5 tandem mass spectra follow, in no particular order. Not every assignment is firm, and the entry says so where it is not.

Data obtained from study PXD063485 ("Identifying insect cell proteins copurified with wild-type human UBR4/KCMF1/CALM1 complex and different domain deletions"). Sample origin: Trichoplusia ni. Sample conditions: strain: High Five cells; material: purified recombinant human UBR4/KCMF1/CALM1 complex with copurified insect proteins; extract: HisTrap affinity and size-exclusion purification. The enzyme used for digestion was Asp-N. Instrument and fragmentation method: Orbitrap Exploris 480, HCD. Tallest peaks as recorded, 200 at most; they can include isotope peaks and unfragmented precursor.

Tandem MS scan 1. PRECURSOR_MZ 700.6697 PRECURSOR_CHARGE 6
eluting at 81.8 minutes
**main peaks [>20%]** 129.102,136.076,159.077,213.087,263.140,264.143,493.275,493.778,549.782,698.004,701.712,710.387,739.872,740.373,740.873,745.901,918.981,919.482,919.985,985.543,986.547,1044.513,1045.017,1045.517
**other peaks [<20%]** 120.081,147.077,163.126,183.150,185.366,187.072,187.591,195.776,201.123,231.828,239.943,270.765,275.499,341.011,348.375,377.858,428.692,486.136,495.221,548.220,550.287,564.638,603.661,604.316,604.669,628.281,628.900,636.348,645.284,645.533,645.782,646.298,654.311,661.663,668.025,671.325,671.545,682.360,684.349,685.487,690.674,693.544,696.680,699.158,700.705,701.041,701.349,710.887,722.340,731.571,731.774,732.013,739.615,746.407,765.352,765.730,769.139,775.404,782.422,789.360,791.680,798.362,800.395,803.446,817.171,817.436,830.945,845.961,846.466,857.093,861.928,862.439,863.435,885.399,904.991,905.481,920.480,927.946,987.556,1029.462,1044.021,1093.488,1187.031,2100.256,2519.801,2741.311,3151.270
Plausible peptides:
  DANDMFRKNEEVYGVHSTYDHSLAGYTLPLQRKDTQ (about even, 60%)
  something else (about even, 40%)
Assignments:
147.08 y(1)
775.40 y(6)
985.54 y(8)
493.28 y(8)++
710.39 y(12)++
745.90 y(13)++
845.96 y(15)++
187.07 b(2)
905.48 y(16)-H2O++
159.08 a(2)
120.08 imm F
136.08 imm Y
493.78 y(8)++ isotope
710.89 y(12)++ isotope
746.41 y(13)++ isotope
846.47 y(15)++ isotope
986.55 y(8) isotope
987.56 y(8) 2nd isotope

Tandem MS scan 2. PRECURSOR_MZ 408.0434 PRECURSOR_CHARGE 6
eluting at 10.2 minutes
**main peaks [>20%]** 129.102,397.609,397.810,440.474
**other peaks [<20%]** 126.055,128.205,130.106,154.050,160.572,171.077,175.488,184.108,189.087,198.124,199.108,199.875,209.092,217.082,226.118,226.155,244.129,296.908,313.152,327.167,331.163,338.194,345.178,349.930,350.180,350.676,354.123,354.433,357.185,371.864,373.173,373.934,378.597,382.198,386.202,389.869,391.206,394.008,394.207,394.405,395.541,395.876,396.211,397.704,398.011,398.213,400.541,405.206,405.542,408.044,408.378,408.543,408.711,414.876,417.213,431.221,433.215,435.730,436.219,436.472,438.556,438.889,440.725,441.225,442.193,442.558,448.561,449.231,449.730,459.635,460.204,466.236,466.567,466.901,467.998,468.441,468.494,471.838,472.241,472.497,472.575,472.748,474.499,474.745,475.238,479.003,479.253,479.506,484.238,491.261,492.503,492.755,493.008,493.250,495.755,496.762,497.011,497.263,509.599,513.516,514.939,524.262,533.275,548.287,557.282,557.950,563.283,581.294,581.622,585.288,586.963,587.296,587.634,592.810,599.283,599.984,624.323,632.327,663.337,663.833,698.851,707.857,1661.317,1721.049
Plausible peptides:
  DKSEPKSEKTEHRSERAETKA (almost certain, 99%)
Source protein: Uncharacterized protein LOC113496134 (LOC113496134, A0A7E5VRY9)
Protein's organism: Trichoplusia ni
Order not fixed by the main ion series: D1-K2, P5-K6, R13-E15, R16-A21
Assignments:
338.19 y(6)++
592.81 y(10)++
395.54 y(10)+++
438.56 y(11)+++
707.86 y(12)++
472.24 y(12)+++
514.94 y(13)+++
557.95 y(14)+++
586.96 y(15)+++
244.13 b(2)
331.16 b(3)
460.20 b(4)
698.85 b(12)++
466.24 b(12)+++
431.22 y(4)-NH3
394.21 y(7)-NH3++
226.12 b(2)-H2O
313.15 b(3)-H2O
442.19 b(4)-H2O
557.28 b(10)-NH3++
405.21 p-NH3^6
408.04 p^6
327.17 int KSE-H2O
345.18 int KSE
524.26 int TEHR
395.88 y(10)+++ isotope
396.21 y(10)+++ 2nd isotope
438.89 y(11)+++ isotope
466.57 b(12)+++ isotope
466.90 b(12)+++ 2nd isotope
472.58 y(12)+++ isotope
587.30 y(15)+++ isotope
587.63 y(15)+++ 2nd isotope

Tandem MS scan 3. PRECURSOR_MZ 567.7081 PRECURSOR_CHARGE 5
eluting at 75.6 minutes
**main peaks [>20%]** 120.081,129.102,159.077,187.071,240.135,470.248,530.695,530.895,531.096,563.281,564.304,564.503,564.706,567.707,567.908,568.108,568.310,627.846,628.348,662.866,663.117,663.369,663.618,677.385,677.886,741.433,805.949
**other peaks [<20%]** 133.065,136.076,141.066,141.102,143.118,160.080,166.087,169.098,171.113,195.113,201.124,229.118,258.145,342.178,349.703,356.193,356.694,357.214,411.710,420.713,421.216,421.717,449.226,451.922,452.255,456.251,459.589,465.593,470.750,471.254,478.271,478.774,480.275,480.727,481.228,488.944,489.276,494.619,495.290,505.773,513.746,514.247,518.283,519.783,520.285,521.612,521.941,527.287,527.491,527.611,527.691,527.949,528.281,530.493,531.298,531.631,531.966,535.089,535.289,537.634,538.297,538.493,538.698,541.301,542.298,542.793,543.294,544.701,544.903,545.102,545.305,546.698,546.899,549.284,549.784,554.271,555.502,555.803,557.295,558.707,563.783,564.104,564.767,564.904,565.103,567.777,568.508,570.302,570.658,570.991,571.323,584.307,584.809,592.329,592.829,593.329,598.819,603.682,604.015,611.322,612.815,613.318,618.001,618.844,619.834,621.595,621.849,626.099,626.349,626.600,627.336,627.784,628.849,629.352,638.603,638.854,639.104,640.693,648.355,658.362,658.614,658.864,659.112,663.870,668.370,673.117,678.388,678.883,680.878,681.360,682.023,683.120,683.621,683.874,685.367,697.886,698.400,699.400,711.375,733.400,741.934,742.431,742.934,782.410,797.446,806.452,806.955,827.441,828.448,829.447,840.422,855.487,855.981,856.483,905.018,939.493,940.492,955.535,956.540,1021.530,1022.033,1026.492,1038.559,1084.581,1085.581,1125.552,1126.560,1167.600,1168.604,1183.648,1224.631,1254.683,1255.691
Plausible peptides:
  DAPKRDVDEVVEKVAVEKEKRTFF (almost certain, 99%)
Source protein: Kinesin-like protein KIF20B isoform X1 (LOC113499871, A0A7E5W7P1)
Protein's organism: Trichoplusia ni
Order not fixed by the main ion series: P3-D6, R21-F23
Assignments:
166.09 y(1)
570.30 y(4)
698.40 y(5)
349.70 y(5)++
827.44 y(6)
955.54 y(7)
478.27 y(7)++
1084.58 y(8)
542.79 y(8)++
1183.65 y(9)
592.33 y(9)++
1254.68 y(10)
627.85 y(10)++
677.39 y(11)++
451.92 y(11)+++
741.43 y(12)++
494.62 y(12)+++
805.95 y(13)++
537.63 y(13)+++
855.49 y(14)++
570.66 y(14)+++
905.02 y(15)++
603.68 y(15)+++
530.49 y(22)^5
544.70 y(23)^5
187.07 b(2)
342.18 b(6)++
782.41 b(7)
449.23 b(8)++
1026.49 b(9)
513.75 b(9)++
1125.55 b(10)
563.28 b(10)++
1224.63 b(11)
612.82 b(11)++
527.61 b(14)+++
627.34 b(17)+++
618.84 y(10)-H2O++
668.37 y(11)-H2O++
554.27 b(10)-H2O++
159.08 a(2)
564.10 p-H2O^5
564.30 p-NH3^5
567.71 p^5
357.21 int VEK
711.38 int PKRDVD
120.08 imm F
160.08 a(2) isotope
478.77 y(7)++ isotope
514.25 b(9)++ isotope
527.95 b(14)+++ isotope
528.28 b(14)+++ 2nd isotope
530.70 y(22)^5 isotope
530.90 y(22)^5 2nd isotope
531.10 y(22)^5 3rd isotope
543.29 y(8)++ isotope
544.90 y(23)^5 isotope
545.10 y(23)^5 2nd isotope
545.31 y(23)^5 3rd isotope
563.78 b(10)++ isotope
564.50 p-NH3^5 isotope
564.71 p-NH3^5 2nd isotope
564.90 p-NH3^5 3rd isotope
567.91 p^5 isotope
568.11 p^5 2nd isotope
568.31 p^5 3rd isotope
570.99 y(14)+++ isotope
571.32 y(14)+++ 2nd isotope
592.83 y(9)++ isotope
593.33 y(9)++ 2nd isotope
613.32 b(11)++ isotope
628.35 y(10)++ isotope
628.85 y(10)++ 2nd isotope
629.35 y(10)++ 3rd isotope
677.89 y(11)++ isotope
678.39 y(11)++ 2nd isotope
699.40 y(5) isotope
741.93 y(12)++ isotope
742.43 y(12)++ 2nd isotope
742.93 y(12)++ 3rd isotope
806.45 y(13)++ isotope
806.96 y(13)++ 2nd isotope
828.45 y(6) isotope
829.45 y(6) 2nd isotope
855.98 y(14)++ isotope
856.48 y(14)++ 2nd isotope
956.54 y(7) isotope
1085.58 y(8) isotope
1126.56 b(10) isotope
1255.69 y(10) isotope

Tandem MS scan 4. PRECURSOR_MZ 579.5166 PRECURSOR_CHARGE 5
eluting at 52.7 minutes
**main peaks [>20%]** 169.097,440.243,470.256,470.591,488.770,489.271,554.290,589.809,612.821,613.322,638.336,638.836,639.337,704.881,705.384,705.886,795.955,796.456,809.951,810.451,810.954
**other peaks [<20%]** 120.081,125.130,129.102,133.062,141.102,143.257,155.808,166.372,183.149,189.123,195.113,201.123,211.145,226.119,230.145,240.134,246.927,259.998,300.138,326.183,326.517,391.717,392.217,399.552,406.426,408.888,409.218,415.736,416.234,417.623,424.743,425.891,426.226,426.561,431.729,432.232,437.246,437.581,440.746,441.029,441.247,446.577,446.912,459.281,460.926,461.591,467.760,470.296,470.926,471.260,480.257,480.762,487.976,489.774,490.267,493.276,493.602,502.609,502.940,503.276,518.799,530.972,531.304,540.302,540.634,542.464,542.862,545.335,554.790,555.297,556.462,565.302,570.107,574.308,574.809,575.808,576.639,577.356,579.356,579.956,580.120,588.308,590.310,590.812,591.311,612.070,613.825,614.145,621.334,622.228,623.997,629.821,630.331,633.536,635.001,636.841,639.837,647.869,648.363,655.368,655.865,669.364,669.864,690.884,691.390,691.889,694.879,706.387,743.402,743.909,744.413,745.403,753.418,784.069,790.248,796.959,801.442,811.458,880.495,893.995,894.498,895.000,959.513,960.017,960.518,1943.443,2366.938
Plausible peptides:
  DKEHRAPRPHLAPLPAMPPPPERRQ (highly likely, 90%)
Source protein: Ataxin-2-like protein (LOC113495904, A0A7E5VQT9)
Protein's organism: Trichoplusia ni
Order not fixed by the main ion series: D1-H10, P20-E22, R23-Q25
Assignments:
459.28 y(3)
230.15 y(3)++
391.72 y(6)++
440.24 y(7)++
488.77 y(8)++
326.18 y(8)+++
554.29 y(9)++
589.81 y(10)++
638.34 y(11)++
425.89 y(11)+++
694.88 y(12)++
743.40 y(13)++
612.82 b(10)++
408.89 b(10)+++
669.36 b(11)++
446.58 b(11)+++
704.88 b(12)++
470.26 b(12)+++
502.61 b(13)+++
809.95 b(14)++
540.30 b(14)+++
894.00 b(16)++
959.51 b(17)++
431.73 y(7)-NH3++
480.26 y(8)-NH3++
629.82 y(11)-NH3++
226.12 b(2)-H2O
801.44 b(14)-NH3++
141.10 int AP-CO
169.10 int AP
183.15 int PL-CO
195.11 int PP
211.15 int PL
300.14 int PAM
326.52 y(8)+++ isotope
392.22 y(6)++ isotope
426.23 y(11)+++ isotope
426.56 y(11)+++ 2nd isotope
432.23 y(7)-NH3++ isotope
440.75 y(7)++ isotope
441.25 y(7)++ 2nd isotope
446.91 b(11)+++ isotope
470.59 b(12)+++ isotope
470.93 b(12)+++ 2nd isotope
471.26 b(12)+++ 3rd isotope
480.76 y(8)-NH3++ isotope
489.27 y(8)++ isotope
489.77 y(8)++ 2nd isotope
502.94 b(13)+++ isotope
503.28 b(13)+++ 2nd isotope
540.63 b(14)+++ isotope
554.79 y(9)++ isotope
590.31 y(10)++ isotope
590.81 y(10)++ 2nd isotope
591.31 y(10)++ 3rd isotope
613.32 b(10)++ isotope
613.83 b(10)++ 2nd isotope
638.84 y(11)++ isotope
639.34 y(11)++ 2nd isotope
639.84 y(11)++ 3rd isotope
669.86 b(11)++ isotope
705.38 b(12)++ isotope
705.89 b(12)++ 2nd isotope
706.39 b(12)++ 3rd isotope
743.91 y(13)++ isotope
744.41 y(13)++ 2nd isotope
810.45 b(14)++ isotope
810.95 b(14)++ 2nd isotope
811.46 b(14)++ 3rd isotope
894.50 b(16)++ isotope
895.00 b(16)++ 2nd isotope
960.02 b(17)++ isotope
960.52 b(17)++ 2nd isotope

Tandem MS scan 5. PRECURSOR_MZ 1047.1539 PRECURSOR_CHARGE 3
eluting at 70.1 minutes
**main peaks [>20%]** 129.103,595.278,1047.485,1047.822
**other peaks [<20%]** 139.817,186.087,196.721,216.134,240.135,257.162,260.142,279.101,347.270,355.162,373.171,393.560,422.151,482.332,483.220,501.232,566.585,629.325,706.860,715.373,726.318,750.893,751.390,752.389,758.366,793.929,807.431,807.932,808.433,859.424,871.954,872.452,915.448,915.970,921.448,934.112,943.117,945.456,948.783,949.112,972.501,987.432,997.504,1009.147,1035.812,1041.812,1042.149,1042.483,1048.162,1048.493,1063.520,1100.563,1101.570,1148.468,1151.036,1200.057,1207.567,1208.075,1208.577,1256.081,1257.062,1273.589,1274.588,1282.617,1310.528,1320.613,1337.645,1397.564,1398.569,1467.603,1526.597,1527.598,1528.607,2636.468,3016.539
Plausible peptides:
  DEKQKETIQSKNALESYC[+57.0215]FNMKSTME (almost certain, 99%)
Order not fixed by the main ion series: D1-K3, S10-N12, Y17-C18, F19-N20, K22-T24, M25-E26
Assignments:
279.10 y(2)
595.28 y(5)
726.32 y(6)
987.43 y(8)
1310.53 y(10)
1397.56 y(11)
1526.60 y(12)
1256.08 y(21)++
373.17 b(3)
501.23 b(4)
629.33 b(5)
758.37 b(6)
859.42 b(7)
972.50 b(8)
1100.56 b(9)
715.37 b(12)++
750.89 b(13)++
807.43 b(14)++
871.95 b(15)++
1207.57 b(20)++
355.16 b(3)-H2O
483.22 b(4)-H2O
706.86 b(12)-NH3++
422.15 int C[+57.0215]FN
751.39 b(13)++ isotope
807.93 b(14)++ isotope
808.43 b(14)++ 2nd isotope
1101.57 b(9) isotope
1208.08 b(20)++ isotope
1208.58 b(20)++ 2nd isotope
1398.57 y(11) isotope
1527.60 y(12) isotope
1528.61 y(12) 2nd isotope